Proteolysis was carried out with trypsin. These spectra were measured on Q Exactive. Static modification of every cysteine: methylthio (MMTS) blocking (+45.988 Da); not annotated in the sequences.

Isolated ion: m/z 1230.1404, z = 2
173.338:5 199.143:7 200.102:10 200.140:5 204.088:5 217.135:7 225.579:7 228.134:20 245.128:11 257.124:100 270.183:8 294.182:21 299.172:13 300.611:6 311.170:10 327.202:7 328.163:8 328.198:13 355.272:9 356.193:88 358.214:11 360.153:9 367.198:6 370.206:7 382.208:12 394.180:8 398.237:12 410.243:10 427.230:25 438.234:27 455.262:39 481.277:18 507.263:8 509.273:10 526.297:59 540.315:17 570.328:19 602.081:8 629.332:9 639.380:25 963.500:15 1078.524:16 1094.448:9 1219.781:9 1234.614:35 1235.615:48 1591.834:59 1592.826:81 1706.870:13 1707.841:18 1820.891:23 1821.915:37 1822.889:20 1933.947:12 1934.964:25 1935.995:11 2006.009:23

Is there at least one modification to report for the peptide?
Negative.

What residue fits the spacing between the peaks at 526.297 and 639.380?
gap=113.083; residue=leucine or isoleucine (L/I); residue mass=113.084

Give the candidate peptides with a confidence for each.
GAQVVAINDPFIGVDYMVYLFK
Conf.: near certain, 99%

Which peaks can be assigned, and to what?
| m/z | ion |
|---|---|
| 199.143 | internal-VV |
| 200.102 | internal-AQ |
| 200.140 | internal-QV-CO |
| 217.135 | internal-PF-CO |
| 228.134 | internal-QV |
| 245.128 | internal-PF |
| 257.124 | b3 |
| 270.183 | internal-VVA |
| 294.182 | y2 |
| 299.172 | internal-AQV |
| 327.202 | internal-QVV |
| 328.198 | a4 |
| 356.193 | b4 |
| 358.214 | internal-PFI |
| 360.153 | internal-DPF |
| 394.180 | internal-YMV |
| 398.237 | internal-AQVV |
| 438.234 | b5-NH3 |
| 455.262 | b5 |
| 507.263 | internal-MVYL |
| 509.273 | b6-NH3 |
| 526.297 | b6 |
| 570.328 | y4 |
| 629.332 | internal-PFIGVD |
| 639.380 | b7 |
| 963.500 | y7 |
| 1078.524 | y8 |
| 1234.614 | y10 |
| 1235.615 | y10 isotope |
| 1591.834 | y13 |
| 1592.826 | y13 isotope |
| 1706.870 | y14 |
| 1820.891 | y15 |

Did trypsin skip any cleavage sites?
Count: 0.

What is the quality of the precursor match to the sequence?
Error +2.3 ppm vs. calculated m/z 1230.1376.

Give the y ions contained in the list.
y2, y4, y7, y8, y10, y13, y14 and y15.